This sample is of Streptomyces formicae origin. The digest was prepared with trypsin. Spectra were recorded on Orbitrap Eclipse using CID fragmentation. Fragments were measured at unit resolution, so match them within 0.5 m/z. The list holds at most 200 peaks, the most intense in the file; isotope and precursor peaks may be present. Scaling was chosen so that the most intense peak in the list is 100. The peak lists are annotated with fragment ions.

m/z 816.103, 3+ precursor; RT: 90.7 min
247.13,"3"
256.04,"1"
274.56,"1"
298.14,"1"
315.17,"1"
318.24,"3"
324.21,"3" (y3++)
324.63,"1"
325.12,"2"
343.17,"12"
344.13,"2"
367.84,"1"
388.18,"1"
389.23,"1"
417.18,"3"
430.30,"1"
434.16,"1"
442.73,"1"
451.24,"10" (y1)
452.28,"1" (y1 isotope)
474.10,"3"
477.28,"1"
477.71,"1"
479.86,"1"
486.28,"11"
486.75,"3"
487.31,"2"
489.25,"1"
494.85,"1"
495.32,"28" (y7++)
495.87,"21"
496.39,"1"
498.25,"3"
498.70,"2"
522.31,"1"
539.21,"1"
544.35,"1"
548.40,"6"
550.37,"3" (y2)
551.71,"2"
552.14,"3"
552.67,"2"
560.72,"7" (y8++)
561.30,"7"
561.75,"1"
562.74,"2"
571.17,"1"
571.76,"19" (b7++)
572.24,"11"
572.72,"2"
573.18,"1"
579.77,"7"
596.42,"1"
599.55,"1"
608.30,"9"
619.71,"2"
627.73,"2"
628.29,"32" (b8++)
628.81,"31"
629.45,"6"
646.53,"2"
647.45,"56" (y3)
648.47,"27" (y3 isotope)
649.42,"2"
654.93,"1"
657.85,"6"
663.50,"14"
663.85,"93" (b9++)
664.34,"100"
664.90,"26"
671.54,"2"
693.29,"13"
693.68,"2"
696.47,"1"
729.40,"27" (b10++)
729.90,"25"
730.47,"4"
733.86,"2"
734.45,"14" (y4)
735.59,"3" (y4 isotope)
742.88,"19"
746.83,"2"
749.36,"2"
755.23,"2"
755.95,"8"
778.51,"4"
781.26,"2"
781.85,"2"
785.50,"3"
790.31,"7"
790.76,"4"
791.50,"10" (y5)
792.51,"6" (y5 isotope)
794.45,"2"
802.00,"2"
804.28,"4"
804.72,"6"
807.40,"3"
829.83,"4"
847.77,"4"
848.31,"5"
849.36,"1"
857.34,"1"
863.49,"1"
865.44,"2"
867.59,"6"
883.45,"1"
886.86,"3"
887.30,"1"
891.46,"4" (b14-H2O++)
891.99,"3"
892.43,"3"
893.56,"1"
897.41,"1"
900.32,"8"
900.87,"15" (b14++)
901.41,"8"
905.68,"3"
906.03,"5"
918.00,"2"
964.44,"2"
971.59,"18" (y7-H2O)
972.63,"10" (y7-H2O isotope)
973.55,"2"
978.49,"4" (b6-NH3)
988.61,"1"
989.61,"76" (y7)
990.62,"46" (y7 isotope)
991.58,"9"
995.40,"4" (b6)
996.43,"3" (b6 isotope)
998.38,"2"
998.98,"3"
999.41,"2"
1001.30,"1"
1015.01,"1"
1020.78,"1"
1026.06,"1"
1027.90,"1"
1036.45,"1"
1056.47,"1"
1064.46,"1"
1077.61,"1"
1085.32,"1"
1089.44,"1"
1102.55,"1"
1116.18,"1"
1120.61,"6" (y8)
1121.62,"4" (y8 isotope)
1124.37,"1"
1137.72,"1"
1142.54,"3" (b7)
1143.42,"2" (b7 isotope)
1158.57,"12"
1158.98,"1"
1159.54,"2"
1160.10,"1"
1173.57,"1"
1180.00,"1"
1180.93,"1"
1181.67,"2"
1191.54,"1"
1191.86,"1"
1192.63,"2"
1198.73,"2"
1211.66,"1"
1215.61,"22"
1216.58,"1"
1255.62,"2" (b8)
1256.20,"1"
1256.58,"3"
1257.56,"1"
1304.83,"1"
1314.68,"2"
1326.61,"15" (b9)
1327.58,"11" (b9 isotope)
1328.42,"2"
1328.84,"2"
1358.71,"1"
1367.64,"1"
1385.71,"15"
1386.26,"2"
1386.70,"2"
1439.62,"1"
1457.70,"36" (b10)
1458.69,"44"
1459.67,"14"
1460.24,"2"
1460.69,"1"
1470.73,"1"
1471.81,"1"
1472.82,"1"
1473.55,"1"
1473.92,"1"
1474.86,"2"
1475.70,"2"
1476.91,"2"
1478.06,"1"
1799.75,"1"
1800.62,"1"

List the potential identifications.
(tmtpro)-NGDFEQFLAMPTGSPVK(tmtpro) (0.99)

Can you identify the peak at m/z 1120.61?
At m/z 1120.61: y8, corresponding to the last 8 residues (MPTGSPVK), charge 1+.

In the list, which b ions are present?
b6, b7, b8, b9, b10 and b14.

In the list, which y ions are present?
y1, y2, y3, y4, y5, y7 and y8.